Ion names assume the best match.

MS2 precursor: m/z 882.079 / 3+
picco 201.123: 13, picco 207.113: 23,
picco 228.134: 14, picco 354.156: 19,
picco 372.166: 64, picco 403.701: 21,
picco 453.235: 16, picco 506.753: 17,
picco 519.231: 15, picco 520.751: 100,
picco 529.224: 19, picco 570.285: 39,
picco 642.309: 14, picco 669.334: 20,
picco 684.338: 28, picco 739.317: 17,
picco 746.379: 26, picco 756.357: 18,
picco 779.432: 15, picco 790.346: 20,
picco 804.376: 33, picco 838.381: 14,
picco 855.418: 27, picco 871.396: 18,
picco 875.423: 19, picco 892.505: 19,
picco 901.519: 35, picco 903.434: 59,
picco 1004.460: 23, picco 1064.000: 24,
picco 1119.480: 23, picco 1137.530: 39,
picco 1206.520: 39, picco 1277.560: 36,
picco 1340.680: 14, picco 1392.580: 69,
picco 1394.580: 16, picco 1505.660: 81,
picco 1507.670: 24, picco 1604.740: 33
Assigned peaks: y5 (746.379), y6 (875.423), y7 (1004.460), y8 (1119.480), y9 (1206.520), y10 (1277.560), y11 (1392.580), y12 (1505.660), y13 (1604.740), y14++ (871.396), b3 (372.166), b4 (519.231), b7 (790.346), b8 (903.434), b9++ (520.751), b10++ (570.285), b12++ (684.338), b3-H2O (354.156), a2 (207.113)
Rank 1: SFHFGDVLHVIDASDEEWWQAR (prob. 99%)
Mods: none
Chemical formula: C121H166N32O36
Calculated monoisotopic mass: 2643.2142 Da
Share of listed intensity explained: 63%
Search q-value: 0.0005
Protein match: Disks large homolog 4 (Dlg4, Q62108)
Taxon: Mus musculus
Specificity: one end was not made by the enzyme

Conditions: The sample analysed here came from Mus musculus. The sample: material: brain. The digestion used trypsin. MS used: Q Exactive.